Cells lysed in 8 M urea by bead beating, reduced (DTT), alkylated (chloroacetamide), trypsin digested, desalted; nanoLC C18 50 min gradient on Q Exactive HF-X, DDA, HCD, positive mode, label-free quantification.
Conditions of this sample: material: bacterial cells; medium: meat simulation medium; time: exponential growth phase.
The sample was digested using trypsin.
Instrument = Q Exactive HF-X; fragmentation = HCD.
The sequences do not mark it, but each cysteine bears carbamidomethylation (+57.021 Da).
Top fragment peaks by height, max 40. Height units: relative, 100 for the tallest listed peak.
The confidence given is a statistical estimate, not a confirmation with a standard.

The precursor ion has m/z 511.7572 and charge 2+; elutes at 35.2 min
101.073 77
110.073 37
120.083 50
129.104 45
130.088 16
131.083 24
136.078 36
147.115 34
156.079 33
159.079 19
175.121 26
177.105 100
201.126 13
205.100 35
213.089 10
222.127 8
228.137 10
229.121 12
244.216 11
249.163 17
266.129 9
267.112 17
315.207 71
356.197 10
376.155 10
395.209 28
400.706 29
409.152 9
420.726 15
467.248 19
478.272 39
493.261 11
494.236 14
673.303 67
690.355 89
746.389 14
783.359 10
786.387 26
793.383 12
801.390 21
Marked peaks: 147.115 = y1, 315.207 = y3, 478.272 = y4, 690.355 = y6, 205.100 = b2, 129.104 = y1-H2O, 130.088 = y1-NH3, 201.126 = y2-NH3, 801.390 = y7-NH3, 400.706 = y7-H2O++, 177.105 = a2, 213.089 = PD internal, 376.155 = PDY internal, 101.073 = Imm-Q, 120.083 = Imm-F, 136.078 = Imm-Y
Putative peptide: GFQPDYPAK, secure, 99%
Mods: none; Theoretical neutral mass: 1021.4869 Da; Precursor error: +12.7 ppm; Backbone bonds with an ion: 5 of 8; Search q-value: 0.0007; From protein: pyridoxal kinase (RAK27_01480, A0AAW9JLA6); Residues: 120-128; Observed mass: 1021.500 Da; Order taken from the database: G1-F2, P4-D5, P7-A8